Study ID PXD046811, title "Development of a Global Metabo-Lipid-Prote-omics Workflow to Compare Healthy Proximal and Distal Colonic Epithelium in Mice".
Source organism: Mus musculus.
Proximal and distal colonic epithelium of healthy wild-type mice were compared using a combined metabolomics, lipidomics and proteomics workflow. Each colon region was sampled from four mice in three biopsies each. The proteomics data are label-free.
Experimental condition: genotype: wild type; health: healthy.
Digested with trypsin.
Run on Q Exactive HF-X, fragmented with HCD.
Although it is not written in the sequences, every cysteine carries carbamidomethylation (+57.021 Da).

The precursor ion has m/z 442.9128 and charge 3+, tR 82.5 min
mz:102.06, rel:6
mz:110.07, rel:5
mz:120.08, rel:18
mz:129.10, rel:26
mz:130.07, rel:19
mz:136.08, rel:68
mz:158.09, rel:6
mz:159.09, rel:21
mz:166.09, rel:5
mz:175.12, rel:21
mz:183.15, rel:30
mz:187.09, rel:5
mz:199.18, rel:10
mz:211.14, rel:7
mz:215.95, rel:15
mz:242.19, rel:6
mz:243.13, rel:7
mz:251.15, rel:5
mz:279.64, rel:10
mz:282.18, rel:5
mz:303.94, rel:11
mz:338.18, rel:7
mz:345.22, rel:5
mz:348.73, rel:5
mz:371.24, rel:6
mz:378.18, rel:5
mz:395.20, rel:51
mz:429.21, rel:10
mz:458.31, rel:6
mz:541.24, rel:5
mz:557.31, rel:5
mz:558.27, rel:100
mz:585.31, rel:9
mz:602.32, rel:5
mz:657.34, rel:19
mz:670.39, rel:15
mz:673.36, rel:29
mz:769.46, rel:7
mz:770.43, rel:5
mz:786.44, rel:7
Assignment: LKLEWVYGYR
Certainty: 98%
Modifications: none
Elemental formula: C65H95N15O15
Monoisotopic mass: 1325.7132 Da
Explained intensity: 61%
Cleavages seen: 6 of 9
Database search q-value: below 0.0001
Order taken from the database: L1-K2, L3-W5
Marked peaks: 102.06 (imm. E); 136.08 (imm. Y); 158.09 (y1-NH3); 159.09 (imm. W); 175.12 (y1); 242.19 (b2); 243.13 (int(LE)); 279.64 (y4 2+); 338.18 (y2); 378.18 (y3-NH3); 395.20 (y3); 429.21 (int(LEW)); 541.24 (y4-NH3); 557.31 (int(KLEW)); 558.27 (y4); 657.34 (y5); 670.39 (b5); 769.46 (b6)